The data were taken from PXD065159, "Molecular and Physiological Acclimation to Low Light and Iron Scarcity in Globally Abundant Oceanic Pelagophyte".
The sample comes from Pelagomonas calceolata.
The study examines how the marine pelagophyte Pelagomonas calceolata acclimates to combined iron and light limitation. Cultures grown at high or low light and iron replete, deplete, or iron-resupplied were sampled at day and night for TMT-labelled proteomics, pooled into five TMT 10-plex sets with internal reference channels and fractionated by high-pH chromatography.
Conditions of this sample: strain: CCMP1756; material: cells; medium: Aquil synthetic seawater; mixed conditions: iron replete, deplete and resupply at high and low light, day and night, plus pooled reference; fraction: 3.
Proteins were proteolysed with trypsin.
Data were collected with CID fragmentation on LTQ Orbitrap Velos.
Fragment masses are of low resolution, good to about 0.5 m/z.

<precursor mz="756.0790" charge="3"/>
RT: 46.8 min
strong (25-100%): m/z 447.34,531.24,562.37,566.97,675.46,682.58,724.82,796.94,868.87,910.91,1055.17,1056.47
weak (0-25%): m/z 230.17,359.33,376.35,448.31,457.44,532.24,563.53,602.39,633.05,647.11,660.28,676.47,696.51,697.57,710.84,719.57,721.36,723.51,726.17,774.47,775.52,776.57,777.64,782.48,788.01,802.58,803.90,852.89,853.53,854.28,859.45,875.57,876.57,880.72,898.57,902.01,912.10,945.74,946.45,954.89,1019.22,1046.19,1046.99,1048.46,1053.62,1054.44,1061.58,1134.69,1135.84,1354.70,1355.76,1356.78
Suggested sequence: (+229.16)-EGDEK(+229.16)DC(+57.02)VTVLDAK(+229.16) - 0.99
Modified residues: a TMT 6/10/11-plex tag on the N-terminus, a TMT 6/10/11-plex tag on K5, carbamidomethylation on C7 and a TMT 6/10/11-plex tag on K14; Monoisotopic mass: 2265.2131 Da; Precursor error: +0.9 ppm; Order not shown by the fragments: G2-D3, K5-D6
Fragment annotation: 376.35 [y1] | 447.34 [y2] | 448.31 [y2 13C] | 531.24 [b3] | 532.24 [b3 13C] | 562.37 [y3] | 563.53 [y3 13C] | 566.97 [b6++] | 647.11 [b7++] | 660.28 [b4] | 675.46 [y4] | 676.47 [y4 13C] | 696.51 [b8++] | 774.47 [y5] | 775.52 [y5 13C] | 803.90 [y10++] | 852.89 [b11++] | 868.87 [y11++] | 875.57 [y6] | 910.91 [b12++] | 954.89 [y13++] | 1134.69 [y8] | 1135.84 [y8 13C]